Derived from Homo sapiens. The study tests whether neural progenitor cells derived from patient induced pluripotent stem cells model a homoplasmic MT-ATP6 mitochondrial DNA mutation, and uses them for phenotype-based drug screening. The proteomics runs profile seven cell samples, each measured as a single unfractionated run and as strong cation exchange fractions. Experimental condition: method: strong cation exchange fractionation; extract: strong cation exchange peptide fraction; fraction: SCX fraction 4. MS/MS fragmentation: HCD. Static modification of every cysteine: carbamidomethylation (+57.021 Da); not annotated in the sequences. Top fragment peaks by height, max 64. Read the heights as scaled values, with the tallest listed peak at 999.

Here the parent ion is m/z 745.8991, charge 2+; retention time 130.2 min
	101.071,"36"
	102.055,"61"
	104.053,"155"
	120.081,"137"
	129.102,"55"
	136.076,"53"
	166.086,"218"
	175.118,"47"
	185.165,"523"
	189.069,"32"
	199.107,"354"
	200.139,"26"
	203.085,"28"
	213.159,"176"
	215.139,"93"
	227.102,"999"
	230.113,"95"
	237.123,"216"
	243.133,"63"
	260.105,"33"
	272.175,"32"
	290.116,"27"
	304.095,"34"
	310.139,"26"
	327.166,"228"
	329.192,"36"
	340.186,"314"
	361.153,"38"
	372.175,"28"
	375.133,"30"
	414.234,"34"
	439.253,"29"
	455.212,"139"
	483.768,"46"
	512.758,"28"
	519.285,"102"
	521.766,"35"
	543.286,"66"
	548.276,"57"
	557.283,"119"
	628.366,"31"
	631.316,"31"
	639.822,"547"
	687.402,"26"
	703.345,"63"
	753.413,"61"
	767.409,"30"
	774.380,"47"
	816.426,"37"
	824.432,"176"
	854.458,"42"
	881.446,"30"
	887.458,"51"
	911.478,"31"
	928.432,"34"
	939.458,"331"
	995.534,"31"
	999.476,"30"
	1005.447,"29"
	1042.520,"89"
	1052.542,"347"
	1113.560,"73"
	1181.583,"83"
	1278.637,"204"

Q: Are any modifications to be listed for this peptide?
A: Yes, it carries deamidation on N6.

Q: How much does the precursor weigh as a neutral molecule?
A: The value is 1489.784 Da, the product of (m/z − 1.00728) and 2.

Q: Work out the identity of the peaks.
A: 166.086 y1 +F, 237.123 y2 +A, 767.409 y7, 824.432 y8 +G, 939.458 y9 +N(+0.98), 1052.542 y10 +L, 1181.583 y11 +E, 1278.637 y12 +P, 639.822 y12++, 213.159 b2 +VI, 439.253 b4 +PE, 185.165 a2, 189.069 internal-GM, 199.107 internal-PE-CO, 203.085 internal-MA, 215.139 internal-LT, 227.102 internal-PE, 243.133 internal-EL, 260.105 internal-GMA, 290.116 internal-TGM, 340.186 internal-IPE, 361.153 internal-TGMA, 414.234 internal-LN(+0.98)GK, 455.212 internal-PELN(+0.98), 102.055 immonium E, 104.053 immonium M, 120.081 immonium F

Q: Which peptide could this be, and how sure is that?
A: VIPELN(+0.98)GKLTGMAF (0.99)

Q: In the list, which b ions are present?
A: b2 and b4.